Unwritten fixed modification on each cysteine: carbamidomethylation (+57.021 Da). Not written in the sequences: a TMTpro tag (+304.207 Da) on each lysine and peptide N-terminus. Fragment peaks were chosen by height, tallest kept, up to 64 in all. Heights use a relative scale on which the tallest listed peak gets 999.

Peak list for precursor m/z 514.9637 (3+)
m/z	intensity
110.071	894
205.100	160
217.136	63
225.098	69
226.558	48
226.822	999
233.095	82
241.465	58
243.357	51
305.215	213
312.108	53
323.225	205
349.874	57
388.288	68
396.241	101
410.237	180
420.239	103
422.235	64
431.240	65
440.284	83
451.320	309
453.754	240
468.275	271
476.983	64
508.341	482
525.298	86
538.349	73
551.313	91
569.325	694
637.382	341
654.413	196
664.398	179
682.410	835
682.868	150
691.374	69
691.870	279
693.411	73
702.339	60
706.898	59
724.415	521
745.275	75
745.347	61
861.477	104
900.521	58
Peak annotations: y1 at 451.320, y2 at 508.341, y3 at 637.382, y4 at 724.415, y5 at 861.477, y5++ at 431.240, b1 at 468.275, b2 at 569.325, b3 at 682.410, b4++ at 410.237, b5++ at 453.754, y5-H2O++ at 422.235, b2-H2O at 551.313, b3-H2O at 664.398, a1 at 440.284, a3 at 654.413, int. HS at 225.098, H immonium at 110.071, whole tag at 305.215
Best match: YTLHSQ(+0.98)GK (99%)
PTMs: deamidation on Q6
Chemical formula: C57[13C]14H113N13[15N]4O20
Calculated mass: 1541.8699 Da
Explained intensity: 65%
Bond coverage: 7 of 7
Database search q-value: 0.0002
Residues whose order the peaks leave open: none

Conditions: Proteins were proteolysed with trypsin. The instrument was Orbitrap Fusion Lumos.